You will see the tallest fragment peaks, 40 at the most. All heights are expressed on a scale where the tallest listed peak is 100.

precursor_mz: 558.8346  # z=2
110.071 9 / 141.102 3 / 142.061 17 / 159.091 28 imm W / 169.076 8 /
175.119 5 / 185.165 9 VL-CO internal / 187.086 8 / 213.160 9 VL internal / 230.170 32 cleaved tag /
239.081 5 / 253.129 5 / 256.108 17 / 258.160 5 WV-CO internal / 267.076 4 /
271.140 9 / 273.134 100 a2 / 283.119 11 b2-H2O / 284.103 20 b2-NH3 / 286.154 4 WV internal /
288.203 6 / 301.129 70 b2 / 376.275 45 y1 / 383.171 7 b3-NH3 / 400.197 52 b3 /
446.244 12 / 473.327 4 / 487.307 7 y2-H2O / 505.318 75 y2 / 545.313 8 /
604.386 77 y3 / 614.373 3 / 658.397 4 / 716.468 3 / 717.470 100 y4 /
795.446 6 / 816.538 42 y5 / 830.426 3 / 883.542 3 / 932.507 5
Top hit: NWVLVEK(tmt) (99%)
Mods: a TMT 6/10/11-plex tag on K7
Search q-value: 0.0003
Source protein: Adenosine kinase (Adk, P55264)
Protein's organism: Mus musculus
Precursor neutral mass: 1115.655 Da

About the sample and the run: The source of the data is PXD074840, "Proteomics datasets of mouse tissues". Sample species: Mus musculus. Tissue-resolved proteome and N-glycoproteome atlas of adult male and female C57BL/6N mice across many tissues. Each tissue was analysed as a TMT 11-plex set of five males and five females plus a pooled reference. Protein cleavage by trypsin. Spectra were acquired by HCD fragmentation; the instrument was Orbitrap Exploris 240.